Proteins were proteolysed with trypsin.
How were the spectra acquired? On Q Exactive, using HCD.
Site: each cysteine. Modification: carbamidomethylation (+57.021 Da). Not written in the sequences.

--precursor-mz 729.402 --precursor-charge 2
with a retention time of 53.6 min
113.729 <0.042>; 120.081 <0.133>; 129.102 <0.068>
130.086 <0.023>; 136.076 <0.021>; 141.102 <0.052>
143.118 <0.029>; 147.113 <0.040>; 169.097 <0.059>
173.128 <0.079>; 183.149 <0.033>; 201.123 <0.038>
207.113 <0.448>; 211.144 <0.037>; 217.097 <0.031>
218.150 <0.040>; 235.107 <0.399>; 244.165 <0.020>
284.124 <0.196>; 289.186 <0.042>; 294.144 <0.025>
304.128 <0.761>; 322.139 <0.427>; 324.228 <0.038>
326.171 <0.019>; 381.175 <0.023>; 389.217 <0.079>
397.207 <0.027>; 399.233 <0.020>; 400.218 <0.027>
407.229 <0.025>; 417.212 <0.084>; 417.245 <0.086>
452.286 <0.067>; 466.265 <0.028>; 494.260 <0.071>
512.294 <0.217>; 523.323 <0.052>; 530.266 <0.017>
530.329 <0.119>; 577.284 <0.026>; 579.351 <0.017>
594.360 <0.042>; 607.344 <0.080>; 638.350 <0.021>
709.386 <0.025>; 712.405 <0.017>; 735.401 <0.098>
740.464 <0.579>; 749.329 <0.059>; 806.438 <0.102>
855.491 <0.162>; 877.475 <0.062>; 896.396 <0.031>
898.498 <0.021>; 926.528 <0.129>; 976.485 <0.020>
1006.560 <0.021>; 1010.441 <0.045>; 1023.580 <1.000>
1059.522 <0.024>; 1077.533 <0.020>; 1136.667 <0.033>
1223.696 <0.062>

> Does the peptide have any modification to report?
No.

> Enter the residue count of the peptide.
The peptide is 14 residues long.

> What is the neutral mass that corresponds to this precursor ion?
Result 1456.789 Da; calc: (m/z − 1.00728) × 2.

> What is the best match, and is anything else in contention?
SFSLPADPILQAAK 0.99

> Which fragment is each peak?
| m/z | ion |
|---|---|
| 1023.580 | y10 |
| 304.128 | b3-H2O |
| 740.464 | y7 |
| 207.113 | a2 |
| 322.139 | b3 |
| 235.107 | b2 |
| 512.294 | y10(2+) |
| 284.124 | int PAD |
| 855.491 | y8 |
| 120.081 | Imm-F |
| 926.528 | y9 |
| 530.329 | y5 |
| 417.245 | y4 |
| 417.212 | b4-H2O |
| 607.344 | int PADPIL |
| 494.260 | int PADPI |
| 129.102 | y1-H2O |
| 452.286 | int PILQ |
| 1223.696 | y12 |
| 169.097 | int PA |
| 141.102 | int PA-CO |
| 523.323 | int PILQA |
| 289.186 | y3 |
| 594.360 | int PILQAA |
| 218.150 | y2 |
| 147.113 | y1 |
| 201.123 | y2-NH3 |
| 324.228 | int PIL |
| 211.144 | int LP |
| 1136.667 | y11 |
| 183.149 | int LP-CO |
| 217.097 | b2-H2O |
| 400.218 | y4-NH3 |
| 397.207 | int LPAD |
| 294.144 | a3 |
| 130.086 | y1-NH3 |
| 381.175 | int PADP |
| 1006.560 | y10-NH3 |
| 399.233 | y4-H2O |
| 326.171 | int DPI |

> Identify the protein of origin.
Protein phosphatase 1 regulatory subunit 3G (PPP1R3G, B7ZBB8), residues 84 to 97.

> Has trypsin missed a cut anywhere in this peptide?
No missed cleavages.

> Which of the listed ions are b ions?
b2 and b3.

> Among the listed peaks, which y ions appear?
y1, y2, y3, y4, y5, y7, y8, y9, y10, y11 and y12.